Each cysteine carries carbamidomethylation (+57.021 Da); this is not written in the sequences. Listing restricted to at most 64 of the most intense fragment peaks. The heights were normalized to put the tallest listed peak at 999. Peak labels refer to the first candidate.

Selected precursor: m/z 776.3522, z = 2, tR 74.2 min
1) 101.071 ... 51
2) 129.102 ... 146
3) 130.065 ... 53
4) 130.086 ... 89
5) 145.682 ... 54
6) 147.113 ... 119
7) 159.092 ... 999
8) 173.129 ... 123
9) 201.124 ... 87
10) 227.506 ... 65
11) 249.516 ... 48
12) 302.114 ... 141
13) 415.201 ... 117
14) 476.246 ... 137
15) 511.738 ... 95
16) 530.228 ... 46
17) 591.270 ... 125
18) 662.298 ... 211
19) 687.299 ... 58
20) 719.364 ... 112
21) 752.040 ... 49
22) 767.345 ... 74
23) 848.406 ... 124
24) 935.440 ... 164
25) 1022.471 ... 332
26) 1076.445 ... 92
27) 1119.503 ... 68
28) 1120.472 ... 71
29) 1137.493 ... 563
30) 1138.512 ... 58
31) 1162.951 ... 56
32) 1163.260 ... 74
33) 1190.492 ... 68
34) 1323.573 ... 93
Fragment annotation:
m/z 147.113: y1 +K
m/z 476.246: y4 +NSQ
m/z 591.270: y5 +D
m/z 719.364: y6 +K
m/z 848.406: y7 +E
m/z 935.440: y8 +S
m/z 1022.471: y9 +S
m/z 511.738: y9^2+
m/z 1137.493: y10 +D
m/z 1323.573: y11 +W
m/z 662.298: y11^2+
m/z 415.201: b3 +[+27.9949]-SLW
m/z 530.228: b4 +D
m/z 1076.445: b9
m/z 1190.492: b10 +N
m/z 129.102: y1-18
m/z 130.086: y1-17
m/z 1119.503: y10-18
m/z 1120.472: y10-17
m/z 201.124: a2
m/z 767.345: precursor-18^2+
m/z 302.114: internal WD
m/z 101.071: imm(Q)
m/z 159.092: imm(W)
Matches:
  [+27.9949]-SLWDSSEKDNSQK (prob. 0.85)
Formula: C64H98N18O27; Calculated monoisotopic mass: 1550.6849 Da; Error: +3.2 ppm; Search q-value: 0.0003; Protein match: Succinate dehydrogenase [ubiquinone] cytochrome b small subunit, mitochondrial (SDH4, P37298); Protein's organism: Saccharomyces cerevisiae; Measured neutral mass: 1550.690 Da

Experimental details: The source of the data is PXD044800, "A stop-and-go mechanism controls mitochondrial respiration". Taxon: Saccharomyces cerevisiae. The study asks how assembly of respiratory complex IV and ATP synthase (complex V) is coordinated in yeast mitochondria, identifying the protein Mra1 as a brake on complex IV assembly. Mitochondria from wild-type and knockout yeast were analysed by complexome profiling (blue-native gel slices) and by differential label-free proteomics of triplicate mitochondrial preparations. Sample details: material: mitochondria. The protease used was trypsin. Acquired on Orbitrap Exploris 480.